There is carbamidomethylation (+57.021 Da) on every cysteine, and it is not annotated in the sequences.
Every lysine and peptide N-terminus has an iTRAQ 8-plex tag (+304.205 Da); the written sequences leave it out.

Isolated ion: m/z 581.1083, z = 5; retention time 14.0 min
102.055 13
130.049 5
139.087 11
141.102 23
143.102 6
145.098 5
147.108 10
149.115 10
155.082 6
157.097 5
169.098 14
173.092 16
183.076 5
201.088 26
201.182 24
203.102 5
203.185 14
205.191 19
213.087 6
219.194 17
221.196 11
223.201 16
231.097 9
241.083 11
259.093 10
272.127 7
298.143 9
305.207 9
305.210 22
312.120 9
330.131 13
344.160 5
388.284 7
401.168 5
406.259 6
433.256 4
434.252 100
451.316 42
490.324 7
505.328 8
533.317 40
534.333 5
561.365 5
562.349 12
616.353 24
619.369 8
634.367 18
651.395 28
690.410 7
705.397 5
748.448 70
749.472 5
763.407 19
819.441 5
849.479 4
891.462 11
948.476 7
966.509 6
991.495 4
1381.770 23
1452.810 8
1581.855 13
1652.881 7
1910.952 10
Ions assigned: 434.252 b1 | 748.448 y4 | 451.316 y1 | 533.317 b2 | 651.395 y3 | 616.353 b3-H2O | 1381.770 b7 | 141.102 internal PA-CO | 305.210 whole tag | 763.407 b4 | 634.367 b3 | 173.092 internal AT | 169.098 internal PA | 1581.855 b9 | 102.055 imm E | 562.349 y2-H2O | 891.462 b11^2 | 1910.952 b12 | 231.097 internal TE | 619.369 internal EGK | 505.328 a2 | 1452.810 b8 | 1652.881 b10 | 490.324 internal GK | 406.259 a1 | 155.082 internal AT-H2O | 213.087 internal TE-H2O | 561.365 internal GKA | 203.102 internal TE-CO | 991.495 b13^2 | 849.479 y5
Ranking:
1. EVTEEGKAEAEEAATPAEK - high
Elemental formula: C103[13C]21H205N30[15N]3O45
Error: -11.4 ppm
Explained intensity: 65%
Neutral mass: 2900.505 Da
Order not shown by the fragments: E5-K7, A17-E18

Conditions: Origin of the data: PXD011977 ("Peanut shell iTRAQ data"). The sample derives from Arachis hypogaea. Experimental condition: run type: fraction series; material: shell; extract: high-pH reversed-phase peptide fraction; itraq channels: mixed treatment conditions. The digest was prepared with trypsin. Which instrument? TripleTOF 5600.